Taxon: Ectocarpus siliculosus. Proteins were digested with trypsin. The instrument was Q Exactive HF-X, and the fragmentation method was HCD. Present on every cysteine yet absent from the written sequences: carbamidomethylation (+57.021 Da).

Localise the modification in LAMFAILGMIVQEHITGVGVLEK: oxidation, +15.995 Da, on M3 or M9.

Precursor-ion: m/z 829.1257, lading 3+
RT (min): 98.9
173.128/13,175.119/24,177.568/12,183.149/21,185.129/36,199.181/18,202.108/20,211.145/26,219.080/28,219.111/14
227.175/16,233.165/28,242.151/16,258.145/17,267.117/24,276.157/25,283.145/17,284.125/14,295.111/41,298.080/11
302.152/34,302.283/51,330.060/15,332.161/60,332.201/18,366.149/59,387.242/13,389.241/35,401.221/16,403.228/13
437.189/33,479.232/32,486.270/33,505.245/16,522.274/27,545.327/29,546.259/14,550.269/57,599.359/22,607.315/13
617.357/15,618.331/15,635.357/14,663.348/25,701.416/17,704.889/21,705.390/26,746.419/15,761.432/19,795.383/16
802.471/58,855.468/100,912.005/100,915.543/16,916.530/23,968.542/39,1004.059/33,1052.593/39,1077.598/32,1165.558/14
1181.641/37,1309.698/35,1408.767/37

The site is M3: LAM(ox)FAILGMIVQEHITGVGVLEK. The signal assigned to b3+ at 332.161, y16++ at 855.468 and y17++ at 912.005 is compatible with M3 and not with M9.

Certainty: confident, 99%
Assigned peaks: 185.129 (b2+), 199.181 (internal-IL-CO), 219.080 (internal-AM(ox)), 219.111 (internal-FA), 227.175 (internal-IL), 258.145 (y2-H2O+), 267.117 (internal-M(ox)F-CO), 276.157 (y2+), 295.111 (internal-M(ox)F), 302.152 (internal-LGM), 332.161 (b3+), 366.149 (internal-AM(ox)F), 389.241 (y3+), 401.221 (internal-GMIV), 479.232 (b4+), 486.270 (b5-CH4SO+), 522.274 (a5+), 545.327 (y5+), 550.269 (b5+), 635.357 (a6+), 663.348 (b6+), 701.416 (y7+), 704.889 (y13++), 705.390 (y13++ isotope), 761.432 (y14++), 802.471 (y8+), 855.468 (y16++), 912.005 (y17++), 915.543 (y9+), 968.542 (y18++), 1004.059 (y19++), 1052.593 (y10+), 1077.598 (b10+), 1181.641 (y11+), 1309.698 (y12+), 1408.767 (y13+)